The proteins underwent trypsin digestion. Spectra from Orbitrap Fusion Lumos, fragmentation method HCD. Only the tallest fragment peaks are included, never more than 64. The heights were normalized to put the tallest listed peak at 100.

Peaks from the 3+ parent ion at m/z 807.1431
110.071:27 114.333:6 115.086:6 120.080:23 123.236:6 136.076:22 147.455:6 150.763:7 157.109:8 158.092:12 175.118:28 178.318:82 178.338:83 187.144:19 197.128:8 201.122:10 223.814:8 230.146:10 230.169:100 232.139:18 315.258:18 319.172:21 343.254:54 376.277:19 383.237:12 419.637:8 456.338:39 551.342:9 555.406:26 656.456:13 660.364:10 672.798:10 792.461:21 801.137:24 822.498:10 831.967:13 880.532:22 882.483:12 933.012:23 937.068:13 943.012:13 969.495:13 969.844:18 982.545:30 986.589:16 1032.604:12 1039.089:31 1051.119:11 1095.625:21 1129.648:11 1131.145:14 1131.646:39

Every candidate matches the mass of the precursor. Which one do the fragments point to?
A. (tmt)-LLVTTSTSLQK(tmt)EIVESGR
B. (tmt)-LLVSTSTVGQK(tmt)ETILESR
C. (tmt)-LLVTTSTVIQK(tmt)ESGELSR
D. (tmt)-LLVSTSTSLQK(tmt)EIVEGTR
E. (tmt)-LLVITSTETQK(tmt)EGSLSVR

Answer: A

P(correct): 99%
Ions assigned: 157.109 (y1-H2O), 158.092 (y1-NH3), 175.118 (y1), 201.122 (VT internal), 230.169 (cleaved tag), 232.139 (y2), 315.258 (a1), 319.172 (y3), 343.254 (b1), 456.338 (b2), 555.406 (b3), 656.456 (b4), 660.364 (y6), 801.137 (p-H2O^3+), 831.967 (y13^2+), 880.532 (b12^2+), 882.483 (y14^2+), 933.012 (y15^2+), 937.068 (b13^2+), 982.545 (y16^2+), 1032.604 (b8), 1039.089 (y17^2+), 1051.119 (b15^2+), 1129.648 (y8-NH3)